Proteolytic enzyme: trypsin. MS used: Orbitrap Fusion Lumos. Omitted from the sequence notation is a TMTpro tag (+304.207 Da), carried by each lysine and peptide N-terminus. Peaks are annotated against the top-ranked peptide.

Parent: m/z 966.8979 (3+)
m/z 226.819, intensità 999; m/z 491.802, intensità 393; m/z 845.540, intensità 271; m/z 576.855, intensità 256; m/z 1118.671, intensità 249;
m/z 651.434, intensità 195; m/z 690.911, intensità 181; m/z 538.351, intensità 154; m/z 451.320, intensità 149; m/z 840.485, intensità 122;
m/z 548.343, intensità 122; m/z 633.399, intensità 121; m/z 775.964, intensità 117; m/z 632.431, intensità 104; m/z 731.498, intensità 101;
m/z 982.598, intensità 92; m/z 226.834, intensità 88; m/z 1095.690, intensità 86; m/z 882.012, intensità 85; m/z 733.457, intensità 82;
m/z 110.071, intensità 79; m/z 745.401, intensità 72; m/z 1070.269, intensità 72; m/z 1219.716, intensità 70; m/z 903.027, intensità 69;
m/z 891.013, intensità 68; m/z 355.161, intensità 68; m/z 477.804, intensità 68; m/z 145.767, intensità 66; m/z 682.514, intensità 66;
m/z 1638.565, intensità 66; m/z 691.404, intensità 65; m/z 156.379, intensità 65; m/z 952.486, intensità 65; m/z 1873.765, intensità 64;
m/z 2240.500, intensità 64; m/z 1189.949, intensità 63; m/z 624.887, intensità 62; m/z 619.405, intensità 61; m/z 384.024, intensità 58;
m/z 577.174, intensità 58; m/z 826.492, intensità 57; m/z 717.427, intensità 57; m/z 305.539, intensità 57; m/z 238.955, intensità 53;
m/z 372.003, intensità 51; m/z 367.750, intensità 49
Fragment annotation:
immonium H: 110.07
PEQ internal: 355.16
y1: 451.32
b6^2: 491.80
y2: 538.35
b7^2: 548.34
b8^2: 576.86
b9-NH3^2: 624.89
b3: 632.43
b9^2: 633.40
y3: 651.43
b10^2: 690.91
b4: 731.50
b12^2: 775.96
b13^2: 840.49
b5: 845.54
b14^2: 891.01
b6: 982.60
b7: 1095.69
y7: 1118.67
y8: 1219.72
Top hit: LTLVNHLGIDLGETPEQILSK (confidence 99%)
Modifications: only the fixed ones | Molecular formula: C118[13C]14H222N28[15N]4O39 | Explained intensity: 54% | Bond coverage: 14 of 20 | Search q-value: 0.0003 | Residues the ladder does not order: L1-L3, L11-G12, P15-I18